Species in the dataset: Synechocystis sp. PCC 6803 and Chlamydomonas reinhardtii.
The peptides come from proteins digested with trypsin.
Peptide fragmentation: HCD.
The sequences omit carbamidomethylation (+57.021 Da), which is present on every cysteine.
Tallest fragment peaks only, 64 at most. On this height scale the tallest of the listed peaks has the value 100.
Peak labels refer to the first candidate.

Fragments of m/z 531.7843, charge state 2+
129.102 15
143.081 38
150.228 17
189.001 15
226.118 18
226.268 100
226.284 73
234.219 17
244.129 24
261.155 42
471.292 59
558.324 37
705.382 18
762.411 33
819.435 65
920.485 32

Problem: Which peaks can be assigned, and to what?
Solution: 261.155 is y2 +NK, 471.292 is y4 +PI, 558.324 is y5 +S, 762.411 is y7 +GF, 819.435 is y8 +G, 920.485 is y9 +T, 143.081 is b2 +AA, 244.129 is b3 +T, 129.102 is y1-H2O, 226.118 is b3-H2O

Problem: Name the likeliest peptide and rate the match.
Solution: AATGGFSPINK (near certain, 99%)

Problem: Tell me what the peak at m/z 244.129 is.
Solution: m/z 244.129 represents b3, namely the first 3 residues (AAT), charge 1+.

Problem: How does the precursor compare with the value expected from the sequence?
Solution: The expected m/z is 531.7826, making the error +3.3 ppm.

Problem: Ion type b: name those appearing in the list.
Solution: b2 and b3.

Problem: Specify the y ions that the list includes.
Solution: y2, y4, y5, y7, y8 and y9.